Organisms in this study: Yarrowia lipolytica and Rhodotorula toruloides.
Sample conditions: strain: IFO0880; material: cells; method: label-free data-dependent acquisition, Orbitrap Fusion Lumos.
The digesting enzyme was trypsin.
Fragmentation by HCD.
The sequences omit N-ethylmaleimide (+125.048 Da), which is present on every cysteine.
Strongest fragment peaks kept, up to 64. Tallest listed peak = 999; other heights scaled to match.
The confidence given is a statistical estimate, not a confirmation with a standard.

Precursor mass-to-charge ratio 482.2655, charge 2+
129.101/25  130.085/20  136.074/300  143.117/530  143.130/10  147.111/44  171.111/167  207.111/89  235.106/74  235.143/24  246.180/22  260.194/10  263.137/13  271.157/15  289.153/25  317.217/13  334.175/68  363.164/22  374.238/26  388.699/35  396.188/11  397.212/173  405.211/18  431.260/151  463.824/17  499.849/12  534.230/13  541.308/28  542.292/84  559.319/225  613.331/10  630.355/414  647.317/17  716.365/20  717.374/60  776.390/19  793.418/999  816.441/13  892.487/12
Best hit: AVYAQGGGIK
Reliability: high, 99%
Close rivals: none found
Chemical formula: C43H70N12O13; Theoretical neutral mass: 962.5185 Da; Precursor error: -2.2 ppm; Intensity explained: 94%; Backbone bonds with an ion: 9 of 9; Precursor neutral mass: 962.516 Da
Ions assigned: y1-H2O 129.10 | y1-NH3 130.09 | imm(Y) 136.07 | a2 143.12 | y1 147.11 | b2 171.11 | int YA-CO 207.11 | int YA 235.11 | int VY-CO 235.14 | y2 260.19 | int VY 263.14 | y3 317.22 | b3 334.18 | int YAQ 363.16 | y4 374.24 | y8-NH3++ 388.70 | y8++ 397.21 | b4 405.21 | y5 431.26 | y6-NH3 542.29 | y6 559.32 | y7-NH3 613.33 | y7 630.36 | b7 647.32 | y8-NH3 776.39 | y8 793.42 | y9 892.49